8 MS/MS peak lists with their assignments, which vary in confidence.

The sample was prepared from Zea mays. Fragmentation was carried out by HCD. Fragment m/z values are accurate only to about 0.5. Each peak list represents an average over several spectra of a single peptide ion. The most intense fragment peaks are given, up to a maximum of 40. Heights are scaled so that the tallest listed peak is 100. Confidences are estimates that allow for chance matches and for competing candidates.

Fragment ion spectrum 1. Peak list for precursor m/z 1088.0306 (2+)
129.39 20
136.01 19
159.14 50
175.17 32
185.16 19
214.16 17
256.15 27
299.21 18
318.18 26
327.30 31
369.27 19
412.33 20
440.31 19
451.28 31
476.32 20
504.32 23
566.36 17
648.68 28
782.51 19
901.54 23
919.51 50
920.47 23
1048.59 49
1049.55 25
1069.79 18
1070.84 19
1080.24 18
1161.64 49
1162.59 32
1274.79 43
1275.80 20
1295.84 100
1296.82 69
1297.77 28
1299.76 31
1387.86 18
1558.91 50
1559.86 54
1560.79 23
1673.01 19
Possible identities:
#1 ADMWLGNLLLEHSEDIYR - 0.99
Modifications: none; Formula: C97H147N25O30S; Calculated monoisotopic mass: 2174.0466 Da
Interpreted peaks:
| m/z | ion |
|---|---|
| 1559.86 | y13+i |
| 1558.91 | y13 |
| 919.51 | y7 |
| 1048.59 | y8 |
| 1161.64 | y9 |
| 1274.79 | y10 |
| 1162.59 | y9+i |
| 175.17 | y1 |
| 451.28 | y3 |
| 318.18 | b3 |
| 1049.55 | y8+i |
| 901.54 | b8 |
| 920.47 | y7+i |
| 504.32 | b4 |
| 1275.80 | y10+i |
| 476.32 | a4 |
| 782.51 | y6 |
| 136.01 | imm. Y |
| 1387.86 | y11 |
| 566.36 | y4 |

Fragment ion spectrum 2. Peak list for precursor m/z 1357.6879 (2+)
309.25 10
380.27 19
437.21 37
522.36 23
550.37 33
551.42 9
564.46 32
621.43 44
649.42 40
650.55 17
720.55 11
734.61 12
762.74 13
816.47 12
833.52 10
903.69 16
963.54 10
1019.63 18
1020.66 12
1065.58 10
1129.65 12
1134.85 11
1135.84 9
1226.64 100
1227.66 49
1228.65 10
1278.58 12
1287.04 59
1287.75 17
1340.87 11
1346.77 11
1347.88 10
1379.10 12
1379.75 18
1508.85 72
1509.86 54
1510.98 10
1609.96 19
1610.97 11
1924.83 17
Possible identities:
#1 AAPPGGAGIVWQTPANPPESHDYIIR - 0.90
Modifications: none; Formula: C123H184N34O36; Calculated monoisotopic mass: 2713.3612 Da
Interpreted peaks:
| m/z | ion |
|---|---|
| 1226.64 | y10 |
| 1508.85 | y13 |
| 1287.04 | y24^2 |
| 1509.86 | y13+i |
| 1227.66 | y10+i |
| 564.46 | y4 |
| 522.36 | b7 |
| 1609.96 | y14 |
| 903.69 | y7 |
| 816.47 | y6 |
| 1129.65 | y9 |
| 1610.97 | y14+i |
| 1340.87 | y11 |
| 1346.77 | a15 |
| 309.25 | a4 |

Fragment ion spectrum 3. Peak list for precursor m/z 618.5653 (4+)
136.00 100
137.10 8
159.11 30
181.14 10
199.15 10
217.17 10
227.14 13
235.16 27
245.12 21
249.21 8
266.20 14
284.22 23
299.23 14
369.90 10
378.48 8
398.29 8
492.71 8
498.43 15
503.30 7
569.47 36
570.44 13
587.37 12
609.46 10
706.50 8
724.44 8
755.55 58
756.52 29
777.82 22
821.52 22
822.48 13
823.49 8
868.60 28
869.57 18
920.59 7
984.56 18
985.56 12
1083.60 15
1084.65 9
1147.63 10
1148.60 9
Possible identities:
#1 EDLYYPHPFVQDVLWATLHK - 0.90
Modifications: none; Formula: C119H167N27O31; Calculated monoisotopic mass: 2470.2321 Da
Interpreted peaks:
| m/z | ion |
|---|---|
| 136.00 | imm. Y |
| 755.55 | y6 |
| 569.47 | y5 |
| 159.11 | imm. W |
| 756.52 | y6+i |
| 868.60 | y7 |
| 284.22 | y2 |
| 777.82 | y13^2 |
| 245.12 | b2 |
| 869.57 | y7+i |
| 498.43 | y4 |
| 266.20 | y2-H2O |
| 570.44 | y5+i |
| 227.14 | b2-H2O |
| 199.15 | y3^2 |
| 217.17 | a2 |
| 378.48 | y6^2 |
| 503.30 | b4-H2O |

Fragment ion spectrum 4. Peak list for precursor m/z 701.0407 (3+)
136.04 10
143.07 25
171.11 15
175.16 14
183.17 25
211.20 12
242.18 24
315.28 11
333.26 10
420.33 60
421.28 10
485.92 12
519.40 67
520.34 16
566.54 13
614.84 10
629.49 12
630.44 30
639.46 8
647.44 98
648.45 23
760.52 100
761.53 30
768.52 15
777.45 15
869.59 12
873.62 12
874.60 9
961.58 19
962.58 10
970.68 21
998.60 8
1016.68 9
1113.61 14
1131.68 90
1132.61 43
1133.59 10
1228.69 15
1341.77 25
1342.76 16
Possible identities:
#1 AVAIFHETFDPIIQVSTGR - 0.99
Modifications: none; Formula: C96H149N25O28; Calculated monoisotopic mass: 2100.1004 Da
Interpreted peaks:
| m/z | ion |
|---|---|
| 760.52 | y7 |
| 647.44 | y6 |
| 1131.68 | b10 |
| 519.40 | y5 |
| 420.33 | y4 |
| 1132.61 | b10+i |
| 630.44 | y6-NH3 |
| 761.53 | y7+i |
| 1341.77 | b12 |
| 242.18 | b3 |
| 648.45 | y6+i |
| 970.68 | y9 |
| 1342.76 | b12+i |
| 520.34 | y5+i |
| 1228.69 | b11 |
| 171.11 | b2 |
| 768.52 | b7 |
| 1113.61 | b10-H2O |
| 175.16 | y1 |
| 566.54 | b10^2 |
| 869.59 | b8 |
| 485.92 | y9^2 |
| 629.49 | y6-H2O |
| 873.62 | y8 |
| 315.28 | y3-H2O |
| 421.28 | y4+i |
| 333.26 | y3 |
| 1016.68 | b9 |
| 874.60 | y8+i |
| 639.46 | b6 |
| 998.60 | b9-H2O |

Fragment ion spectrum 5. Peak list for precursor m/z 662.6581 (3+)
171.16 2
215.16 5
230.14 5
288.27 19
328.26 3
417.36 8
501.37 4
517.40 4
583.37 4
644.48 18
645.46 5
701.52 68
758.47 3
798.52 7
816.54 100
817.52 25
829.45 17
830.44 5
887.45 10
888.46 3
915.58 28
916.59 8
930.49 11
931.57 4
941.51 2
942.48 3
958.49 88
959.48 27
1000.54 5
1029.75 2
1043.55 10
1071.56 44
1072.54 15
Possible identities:
#1 APREEDMELVDGGAVELR - 0.99
Modifications: none; Formula: C82H136N24O31S; Calculated monoisotopic mass: 1984.9524 Da
Interpreted peaks:
| m/z | ion |
|---|---|
| 816.54 | y8 |
| 958.49 | b8 |
| 701.52 | y7 |
| 1071.56 | b9 |
| 915.58 | y9 |
| 959.48 | b8+i |
| 817.52 | y8+i |
| 288.27 | y2 |
| 644.48 | y6 |
| 829.45 | b7 |
| 1072.54 | b9+i |
| 930.49 | a8 |
| 1043.55 | a9 |
| 916.59 | y9+i |
| 417.36 | y3 |
| 798.52 | y8-H2O |
| 645.46 | y6+i |
| 830.44 | b7+i |
| 583.37 | b5 |
| 941.51 | b8-NH3 |

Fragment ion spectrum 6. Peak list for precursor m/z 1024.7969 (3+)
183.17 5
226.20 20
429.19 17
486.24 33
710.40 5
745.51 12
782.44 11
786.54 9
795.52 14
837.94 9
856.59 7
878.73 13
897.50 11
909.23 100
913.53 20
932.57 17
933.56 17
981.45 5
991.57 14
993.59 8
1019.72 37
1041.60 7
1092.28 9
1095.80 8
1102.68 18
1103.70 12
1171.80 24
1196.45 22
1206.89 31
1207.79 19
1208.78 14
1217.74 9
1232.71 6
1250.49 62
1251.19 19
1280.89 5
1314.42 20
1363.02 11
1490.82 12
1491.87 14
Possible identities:
#1 C[Carbamidomethyl]GMPGASAC[Carbamidomethyl]SNPAAHLSWDGIHLTEAAYK - 0.90
Modifications: carbamidomethylation on C1 and carbamidomethylation on C9; Formula: C131H198N38O42S3; Calculated monoisotopic mass: 3071.3688 Da
Interpreted peaks:
| m/z | ion |
|---|---|
| 909.23 | y26^3 |
| 1250.49 | y23^2 |
| 1206.89 | y22^2 |
| 1196.45 | b23^2 |
| 1314.42 | y25^2 |
| 1102.68 | y10 |
| 932.57 | y8 |
| 795.52 | y7 |
| 1103.70 | y10+i |
| 1490.82 | y13 |
| 897.50 | y16-H2O^2 |
| 1363.02 | y26^2 |
| 1217.74 | y11 |
| 981.45 | y18-H2O^2 |

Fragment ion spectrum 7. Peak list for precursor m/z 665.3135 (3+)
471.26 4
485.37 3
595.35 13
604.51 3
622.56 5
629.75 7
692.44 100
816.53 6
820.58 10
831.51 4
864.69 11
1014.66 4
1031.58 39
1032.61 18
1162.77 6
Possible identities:
#1 EHSMIFAM[Oxidation]PNKPGEFSR - 0.45
#2 EHSM[Oxidation]IFAMPNKPGEFSR - 0.40
Species: Zea mays
Interpreted peaks (best match):
| m/z | ion |
|---|---|
| 692.44 | y6 |
| 1031.58 | y9 |
| 1032.61 | y9+i |
| 595.35 | y5 |
| 864.69 | y15^2 |
| 820.58 | y7 |
| 816.53 | b7 |
| 622.56 | y16^3 |
| 1014.66 | y9-NH3 |
| 485.37 | b4 |

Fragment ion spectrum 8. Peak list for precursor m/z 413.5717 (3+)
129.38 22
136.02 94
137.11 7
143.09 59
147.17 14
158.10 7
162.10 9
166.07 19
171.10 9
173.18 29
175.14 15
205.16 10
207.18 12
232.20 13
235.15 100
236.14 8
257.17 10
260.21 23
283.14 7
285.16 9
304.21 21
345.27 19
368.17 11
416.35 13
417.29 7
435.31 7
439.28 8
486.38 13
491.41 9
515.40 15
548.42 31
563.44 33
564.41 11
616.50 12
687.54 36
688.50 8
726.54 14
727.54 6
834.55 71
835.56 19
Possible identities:
#1 AVPHFATGLIGR - 0.99
Modifications: none; Formula: C57H91N17O14; Calculated monoisotopic mass: 1237.6931 Da
Interpreted peaks:
| m/z | ion |
|---|---|
| 834.55 | y8 |
| 143.09 | a2 |
| 687.54 | y7 |
| 173.18 | y3^2 |
| 835.56 | y8+i |
| 345.27 | y3 |
| 175.14 | y1 |
| 515.40 | y5 |
| 486.38 | y9^2 |
| 232.20 | y2 |
| 616.50 | y6 |
| 171.10 | b2 |
| 688.50 | y7+i |
| 158.10 | y1-NH3 |